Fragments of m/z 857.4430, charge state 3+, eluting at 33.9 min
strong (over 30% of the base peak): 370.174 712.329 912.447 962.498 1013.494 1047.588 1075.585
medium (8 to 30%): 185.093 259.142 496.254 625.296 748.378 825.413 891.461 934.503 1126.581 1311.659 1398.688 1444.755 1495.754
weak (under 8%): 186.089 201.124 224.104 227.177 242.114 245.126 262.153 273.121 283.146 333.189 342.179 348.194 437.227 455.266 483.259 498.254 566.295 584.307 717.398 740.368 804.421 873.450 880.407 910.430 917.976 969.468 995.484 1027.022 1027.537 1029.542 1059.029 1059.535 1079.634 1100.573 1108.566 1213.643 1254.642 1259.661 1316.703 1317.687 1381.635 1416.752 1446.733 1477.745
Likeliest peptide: [+42.0106]-LLRYESSALPSGQLTSLSEYASR
How sure: 0.35
Alternative assignments: none of these, 0.65
Identified fragments: 185.093: internal PS; 186.089: internal GQ; 201.124: internal SL; 224.104: internal PSG-H2O; 242.114: internal PSG; 245.126: y2-NH3+; 262.153: y2+; 273.121: internal SGQ; 333.189: y3+; 370.174: internal PSGQ; 437.227: b7-H2O++; 483.259: internal PSGQL; 496.254: y4+; 584.307: internal PSGQLT; 625.296: y5+; 712.329: y6+; 717.398: b5+; 748.378: y14++; 804.421: b6+; 825.413: y7+; 873.450: b16++; 891.461: b7+; 912.447: y8+; 934.503: a8+; 962.498: b8+; 995.484: y9-H2O+; 1013.494: y9+; 1047.588: a9+; 1075.585: b9+; 1108.566: y10-H2O+; 1126.581: y10+; 1254.642: y11+; 1259.661: b11+; 1311.659: y12+; 1316.703: b12+; 1398.688: y13+; 1416.752: a13+; 1444.755: b13+; 1477.745: y14-H2O+; 1495.754: y14+

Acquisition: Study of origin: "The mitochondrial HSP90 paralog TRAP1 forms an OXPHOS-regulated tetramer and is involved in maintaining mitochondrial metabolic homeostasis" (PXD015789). Source species: Homo sapiens. The sample: strain: HEK293T; material: mitochondrial lysate pull-down; treatment: bait: TRAP1 wild type. Proteolysis: trypsin. Note that the data were acquired on Q Exactive with HCD fragmentation.